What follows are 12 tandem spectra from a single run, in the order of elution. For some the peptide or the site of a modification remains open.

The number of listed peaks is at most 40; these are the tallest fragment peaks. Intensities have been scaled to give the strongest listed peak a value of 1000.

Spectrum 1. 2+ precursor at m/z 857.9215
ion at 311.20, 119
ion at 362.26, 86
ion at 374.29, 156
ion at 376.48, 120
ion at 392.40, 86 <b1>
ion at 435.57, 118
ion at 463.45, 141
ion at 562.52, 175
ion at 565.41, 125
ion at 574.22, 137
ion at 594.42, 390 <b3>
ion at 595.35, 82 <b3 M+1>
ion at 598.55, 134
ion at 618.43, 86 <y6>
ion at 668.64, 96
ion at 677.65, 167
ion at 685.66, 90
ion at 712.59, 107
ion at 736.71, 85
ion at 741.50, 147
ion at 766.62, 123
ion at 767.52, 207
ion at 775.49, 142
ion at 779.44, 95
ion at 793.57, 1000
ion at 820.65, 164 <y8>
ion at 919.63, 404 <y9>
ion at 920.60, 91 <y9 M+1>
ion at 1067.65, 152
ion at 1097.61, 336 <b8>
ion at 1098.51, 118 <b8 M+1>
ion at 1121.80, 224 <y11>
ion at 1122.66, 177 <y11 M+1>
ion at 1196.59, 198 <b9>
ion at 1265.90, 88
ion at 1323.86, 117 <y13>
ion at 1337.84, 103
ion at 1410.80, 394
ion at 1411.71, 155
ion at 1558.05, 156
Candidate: [iTRAQ8plex]-SSDSDVSDVSAVSR
Estimated confidence: fairly high
Other candidates: none
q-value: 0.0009; Precursor neutral mass: 1713.828 Da

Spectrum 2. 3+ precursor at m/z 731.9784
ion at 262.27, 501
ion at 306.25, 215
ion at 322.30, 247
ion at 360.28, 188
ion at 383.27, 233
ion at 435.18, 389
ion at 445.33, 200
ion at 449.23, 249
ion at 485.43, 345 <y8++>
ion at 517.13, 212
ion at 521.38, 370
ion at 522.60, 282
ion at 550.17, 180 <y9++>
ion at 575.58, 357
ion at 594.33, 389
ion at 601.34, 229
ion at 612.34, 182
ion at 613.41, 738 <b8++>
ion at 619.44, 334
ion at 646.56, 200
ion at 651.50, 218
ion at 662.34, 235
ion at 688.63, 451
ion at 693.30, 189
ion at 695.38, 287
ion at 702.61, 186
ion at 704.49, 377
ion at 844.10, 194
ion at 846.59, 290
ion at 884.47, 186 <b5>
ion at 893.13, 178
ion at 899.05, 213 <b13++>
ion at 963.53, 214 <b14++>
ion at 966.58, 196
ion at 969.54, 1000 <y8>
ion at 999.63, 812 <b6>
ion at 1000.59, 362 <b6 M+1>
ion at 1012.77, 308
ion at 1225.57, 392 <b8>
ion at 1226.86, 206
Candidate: [iTRAQ8plex]-TSC[Carbamidomethyl]C[Carbamidomethyl]ADPEPEESEEHL
Estimated confidence: fairly high
Other candidates: none
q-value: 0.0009; Precursor neutral mass: 2192.913 Da

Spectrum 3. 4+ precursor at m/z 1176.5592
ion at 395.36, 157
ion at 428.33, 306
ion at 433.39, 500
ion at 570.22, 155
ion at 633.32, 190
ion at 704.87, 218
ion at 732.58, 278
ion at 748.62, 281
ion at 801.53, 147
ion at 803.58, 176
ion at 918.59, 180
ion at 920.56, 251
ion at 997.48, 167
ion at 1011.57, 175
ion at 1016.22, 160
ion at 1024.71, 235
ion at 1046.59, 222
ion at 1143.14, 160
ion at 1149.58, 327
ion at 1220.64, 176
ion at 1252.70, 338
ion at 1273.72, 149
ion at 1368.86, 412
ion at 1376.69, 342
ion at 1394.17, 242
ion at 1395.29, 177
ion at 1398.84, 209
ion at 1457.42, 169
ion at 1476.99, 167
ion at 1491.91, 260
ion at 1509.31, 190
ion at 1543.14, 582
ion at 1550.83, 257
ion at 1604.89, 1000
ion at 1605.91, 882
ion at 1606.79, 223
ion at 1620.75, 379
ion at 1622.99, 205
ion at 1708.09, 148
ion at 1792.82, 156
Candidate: none found
Precursor neutral mass: 4702.208 Da

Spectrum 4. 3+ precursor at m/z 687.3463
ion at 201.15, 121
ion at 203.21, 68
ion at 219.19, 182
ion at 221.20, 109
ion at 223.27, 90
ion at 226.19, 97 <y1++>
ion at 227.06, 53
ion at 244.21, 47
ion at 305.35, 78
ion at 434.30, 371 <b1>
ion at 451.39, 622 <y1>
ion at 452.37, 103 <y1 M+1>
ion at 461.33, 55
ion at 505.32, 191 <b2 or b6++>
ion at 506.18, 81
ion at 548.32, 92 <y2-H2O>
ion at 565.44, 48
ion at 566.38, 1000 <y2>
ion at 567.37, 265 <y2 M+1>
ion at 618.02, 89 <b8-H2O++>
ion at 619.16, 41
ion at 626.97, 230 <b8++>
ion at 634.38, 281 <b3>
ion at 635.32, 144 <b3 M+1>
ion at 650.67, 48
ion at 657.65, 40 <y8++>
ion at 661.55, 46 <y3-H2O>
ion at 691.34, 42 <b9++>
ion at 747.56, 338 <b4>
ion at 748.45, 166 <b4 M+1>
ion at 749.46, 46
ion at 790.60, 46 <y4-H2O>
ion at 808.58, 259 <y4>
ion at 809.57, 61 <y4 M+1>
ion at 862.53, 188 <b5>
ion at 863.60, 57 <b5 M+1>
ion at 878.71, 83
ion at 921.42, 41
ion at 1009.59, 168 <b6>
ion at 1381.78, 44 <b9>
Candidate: [iTRAQ8plex]-EAELDM[Oxidation]NEELDK[iTRAQ8plex]
Estimated confidence: high
Other candidates: none
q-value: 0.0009; Precursor neutral mass: 2059.017 Da

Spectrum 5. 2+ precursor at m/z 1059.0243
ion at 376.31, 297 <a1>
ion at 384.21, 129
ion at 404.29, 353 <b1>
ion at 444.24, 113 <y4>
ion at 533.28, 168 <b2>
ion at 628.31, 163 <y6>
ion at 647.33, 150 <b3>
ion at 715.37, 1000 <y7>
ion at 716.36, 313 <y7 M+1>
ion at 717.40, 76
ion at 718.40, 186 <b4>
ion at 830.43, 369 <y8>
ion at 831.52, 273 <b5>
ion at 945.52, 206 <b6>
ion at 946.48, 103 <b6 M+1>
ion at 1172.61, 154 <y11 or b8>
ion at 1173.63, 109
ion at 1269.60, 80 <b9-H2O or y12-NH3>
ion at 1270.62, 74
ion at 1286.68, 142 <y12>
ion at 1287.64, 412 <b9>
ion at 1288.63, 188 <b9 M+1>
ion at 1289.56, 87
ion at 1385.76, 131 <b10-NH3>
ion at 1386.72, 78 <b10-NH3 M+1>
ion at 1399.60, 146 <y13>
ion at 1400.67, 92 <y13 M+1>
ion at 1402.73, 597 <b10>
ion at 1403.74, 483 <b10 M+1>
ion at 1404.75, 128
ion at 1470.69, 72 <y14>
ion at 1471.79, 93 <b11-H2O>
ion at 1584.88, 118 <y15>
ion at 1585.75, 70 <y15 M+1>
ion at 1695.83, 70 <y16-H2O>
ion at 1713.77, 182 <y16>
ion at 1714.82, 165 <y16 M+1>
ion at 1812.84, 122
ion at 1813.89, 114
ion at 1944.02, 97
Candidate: [iTRAQ8plex]-VENALNNLDDSPSPGDR
Estimated confidence: high
Other candidates: none
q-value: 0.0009; Precursor neutral mass: 2116.034 Da

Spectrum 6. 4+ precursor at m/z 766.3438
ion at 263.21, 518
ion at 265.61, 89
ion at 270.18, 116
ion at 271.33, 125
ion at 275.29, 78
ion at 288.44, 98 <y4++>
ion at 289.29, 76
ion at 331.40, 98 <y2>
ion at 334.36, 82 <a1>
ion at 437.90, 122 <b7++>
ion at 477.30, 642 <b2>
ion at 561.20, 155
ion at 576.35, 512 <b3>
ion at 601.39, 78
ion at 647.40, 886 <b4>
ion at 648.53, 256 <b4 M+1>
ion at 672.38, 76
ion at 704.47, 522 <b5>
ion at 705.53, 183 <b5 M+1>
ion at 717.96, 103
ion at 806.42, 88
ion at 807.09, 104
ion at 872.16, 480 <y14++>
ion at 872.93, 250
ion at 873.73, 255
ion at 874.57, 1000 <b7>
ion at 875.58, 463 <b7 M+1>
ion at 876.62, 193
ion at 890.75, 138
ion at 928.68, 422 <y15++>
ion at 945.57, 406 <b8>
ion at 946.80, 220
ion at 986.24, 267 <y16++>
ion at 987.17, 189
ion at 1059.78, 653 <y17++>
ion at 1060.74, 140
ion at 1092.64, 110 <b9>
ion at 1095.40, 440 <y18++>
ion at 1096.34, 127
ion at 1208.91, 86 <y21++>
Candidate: [iTRAQ8plex]-GDVAGGLAM[Oxidation]DIDNC[Carbamidomethyl]SVM[Oxidation]AVDC[Carbamidomethyl]EDRR
Estimated confidence: fairly high
Other candidates: none
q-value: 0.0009; Precursor neutral mass: 3061.346 Da

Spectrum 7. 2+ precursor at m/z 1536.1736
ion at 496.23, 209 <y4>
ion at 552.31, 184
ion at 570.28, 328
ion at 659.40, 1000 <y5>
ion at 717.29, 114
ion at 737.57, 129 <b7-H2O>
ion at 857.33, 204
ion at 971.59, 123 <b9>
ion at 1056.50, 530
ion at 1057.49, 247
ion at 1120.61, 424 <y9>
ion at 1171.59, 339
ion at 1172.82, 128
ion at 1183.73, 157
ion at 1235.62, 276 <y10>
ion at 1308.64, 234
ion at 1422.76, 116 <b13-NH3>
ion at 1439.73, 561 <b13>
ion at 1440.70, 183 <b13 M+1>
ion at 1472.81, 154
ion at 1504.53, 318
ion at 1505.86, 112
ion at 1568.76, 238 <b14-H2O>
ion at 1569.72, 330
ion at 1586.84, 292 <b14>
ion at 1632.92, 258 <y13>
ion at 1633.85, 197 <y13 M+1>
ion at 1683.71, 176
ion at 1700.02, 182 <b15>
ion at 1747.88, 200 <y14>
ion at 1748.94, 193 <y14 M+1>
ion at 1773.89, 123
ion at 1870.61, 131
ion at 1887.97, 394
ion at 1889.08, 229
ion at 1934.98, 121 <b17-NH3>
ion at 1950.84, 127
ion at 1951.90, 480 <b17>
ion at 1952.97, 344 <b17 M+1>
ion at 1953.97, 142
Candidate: [Acetyl]-VSVINTVDTSHEDM[Oxidation]IHDAQM[Oxidation]DYYGTR
Estimated confidence: fairly high
Other candidates: none
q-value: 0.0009; Precursor neutral mass: 3070.333 Da

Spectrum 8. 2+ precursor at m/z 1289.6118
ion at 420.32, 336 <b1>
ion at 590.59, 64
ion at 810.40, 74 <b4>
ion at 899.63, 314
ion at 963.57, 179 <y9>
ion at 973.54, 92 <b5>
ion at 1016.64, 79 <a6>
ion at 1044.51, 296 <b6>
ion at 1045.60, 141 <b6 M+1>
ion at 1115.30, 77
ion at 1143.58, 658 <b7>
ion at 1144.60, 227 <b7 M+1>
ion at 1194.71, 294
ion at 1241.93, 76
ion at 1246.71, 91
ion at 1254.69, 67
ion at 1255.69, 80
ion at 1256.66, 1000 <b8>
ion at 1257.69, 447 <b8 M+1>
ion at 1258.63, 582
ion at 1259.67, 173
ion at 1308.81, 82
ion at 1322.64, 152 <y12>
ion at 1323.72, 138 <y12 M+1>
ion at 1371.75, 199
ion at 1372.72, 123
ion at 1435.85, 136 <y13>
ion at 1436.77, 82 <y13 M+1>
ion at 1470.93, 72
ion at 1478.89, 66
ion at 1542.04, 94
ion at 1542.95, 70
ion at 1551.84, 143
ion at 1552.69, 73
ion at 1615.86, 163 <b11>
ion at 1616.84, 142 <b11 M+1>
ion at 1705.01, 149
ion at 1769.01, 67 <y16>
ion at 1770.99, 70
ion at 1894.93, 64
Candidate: [iTRAQ8plex]-DC[Carbamidomethyl]TEYAVLPM[Oxidation]DGATLAEVM[Oxidation]R
Estimated confidence: fairly high
Other candidates: none
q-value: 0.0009; Precursor neutral mass: 2577.209 Da

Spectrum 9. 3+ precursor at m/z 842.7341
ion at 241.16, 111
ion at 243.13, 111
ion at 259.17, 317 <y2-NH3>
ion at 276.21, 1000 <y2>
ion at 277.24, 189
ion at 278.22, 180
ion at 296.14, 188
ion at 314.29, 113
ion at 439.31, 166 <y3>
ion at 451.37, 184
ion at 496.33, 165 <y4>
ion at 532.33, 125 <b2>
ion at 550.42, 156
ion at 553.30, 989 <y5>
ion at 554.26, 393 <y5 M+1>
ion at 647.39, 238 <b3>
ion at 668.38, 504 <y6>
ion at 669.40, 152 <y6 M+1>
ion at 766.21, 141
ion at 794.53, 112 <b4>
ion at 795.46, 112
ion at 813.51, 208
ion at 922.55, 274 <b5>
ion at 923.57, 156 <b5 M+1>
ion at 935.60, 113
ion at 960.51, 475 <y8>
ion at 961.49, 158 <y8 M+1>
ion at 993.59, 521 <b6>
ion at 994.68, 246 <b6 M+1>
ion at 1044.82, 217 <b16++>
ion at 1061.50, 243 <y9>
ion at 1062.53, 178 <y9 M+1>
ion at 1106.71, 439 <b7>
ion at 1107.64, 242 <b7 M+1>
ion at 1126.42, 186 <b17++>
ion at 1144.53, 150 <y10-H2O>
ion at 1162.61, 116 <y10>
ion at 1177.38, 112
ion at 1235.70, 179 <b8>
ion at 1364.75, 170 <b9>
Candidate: [iTRAQ8plex]-NLDFQALEETTEYDGGYTR
Estimated confidence: high
Other candidates: none
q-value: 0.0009; Precursor neutral mass: 2525.180 Da

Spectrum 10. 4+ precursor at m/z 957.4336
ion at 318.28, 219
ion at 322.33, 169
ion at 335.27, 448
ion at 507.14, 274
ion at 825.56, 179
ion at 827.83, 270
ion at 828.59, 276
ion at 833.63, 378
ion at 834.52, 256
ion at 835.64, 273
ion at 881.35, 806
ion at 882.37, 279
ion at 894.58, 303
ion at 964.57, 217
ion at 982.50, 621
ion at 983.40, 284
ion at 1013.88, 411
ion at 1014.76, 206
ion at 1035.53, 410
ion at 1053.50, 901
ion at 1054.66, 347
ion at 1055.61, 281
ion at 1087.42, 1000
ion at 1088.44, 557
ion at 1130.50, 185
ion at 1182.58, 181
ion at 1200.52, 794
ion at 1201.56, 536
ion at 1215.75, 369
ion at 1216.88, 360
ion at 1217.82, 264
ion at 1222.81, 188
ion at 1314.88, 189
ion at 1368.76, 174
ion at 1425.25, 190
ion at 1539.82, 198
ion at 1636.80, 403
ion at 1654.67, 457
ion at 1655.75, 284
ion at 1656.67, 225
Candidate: no confident match
Precursor neutral mass: 3825.705 Da

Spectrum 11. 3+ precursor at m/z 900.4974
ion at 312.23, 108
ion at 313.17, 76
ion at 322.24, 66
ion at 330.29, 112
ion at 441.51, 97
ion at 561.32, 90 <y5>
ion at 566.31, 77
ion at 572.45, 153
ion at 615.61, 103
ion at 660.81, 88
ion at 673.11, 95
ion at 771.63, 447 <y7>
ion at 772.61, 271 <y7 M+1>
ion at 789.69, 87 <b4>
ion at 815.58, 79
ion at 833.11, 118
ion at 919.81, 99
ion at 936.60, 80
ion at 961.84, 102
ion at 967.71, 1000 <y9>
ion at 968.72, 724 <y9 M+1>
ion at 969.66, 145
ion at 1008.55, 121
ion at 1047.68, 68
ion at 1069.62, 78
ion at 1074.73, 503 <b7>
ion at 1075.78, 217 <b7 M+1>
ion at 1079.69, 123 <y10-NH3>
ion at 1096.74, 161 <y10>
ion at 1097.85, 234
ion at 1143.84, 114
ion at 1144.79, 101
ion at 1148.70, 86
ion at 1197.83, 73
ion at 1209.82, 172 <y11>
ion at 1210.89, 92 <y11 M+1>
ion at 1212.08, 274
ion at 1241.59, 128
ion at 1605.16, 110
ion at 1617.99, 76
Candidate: [iTRAQ8plex]-LLEEEGVSLSELEPVPLDGLTR
Estimated confidence: fairly high
Other candidates: none
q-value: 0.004; Precursor neutral mass: 2698.470 Da

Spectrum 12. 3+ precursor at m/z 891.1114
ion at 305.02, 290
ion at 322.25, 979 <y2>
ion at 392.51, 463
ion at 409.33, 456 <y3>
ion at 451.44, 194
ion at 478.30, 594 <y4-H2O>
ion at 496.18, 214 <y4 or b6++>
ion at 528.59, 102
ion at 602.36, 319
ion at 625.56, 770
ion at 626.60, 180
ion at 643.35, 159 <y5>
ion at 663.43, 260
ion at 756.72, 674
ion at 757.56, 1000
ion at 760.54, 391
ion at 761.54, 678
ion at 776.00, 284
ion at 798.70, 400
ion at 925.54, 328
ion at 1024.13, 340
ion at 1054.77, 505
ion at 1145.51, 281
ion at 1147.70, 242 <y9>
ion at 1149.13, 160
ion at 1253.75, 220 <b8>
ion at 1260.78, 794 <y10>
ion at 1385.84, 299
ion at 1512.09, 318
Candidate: [iTRAQ8plex]-LNQSDEDFSAIDYLLFSSFR
Estimated confidence: fairly high
Other candidates: none
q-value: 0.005; Precursor neutral mass: 2670.312 Da

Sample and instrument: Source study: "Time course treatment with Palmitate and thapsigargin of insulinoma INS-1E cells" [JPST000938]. Organism: Rattus rattus. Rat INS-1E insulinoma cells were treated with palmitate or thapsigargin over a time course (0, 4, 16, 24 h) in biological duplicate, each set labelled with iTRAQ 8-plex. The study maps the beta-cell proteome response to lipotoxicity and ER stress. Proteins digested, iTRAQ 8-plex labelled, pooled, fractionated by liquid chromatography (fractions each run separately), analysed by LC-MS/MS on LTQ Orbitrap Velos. Experimental condition: material: INS-1E insulinoma cells; strain: INS-1E. The proteins were cleaved with trypsin. Precursors were fragmented using CID; instrument: LTQ Orbitrap Velos. Fragment tolerance: 0.5 m/z.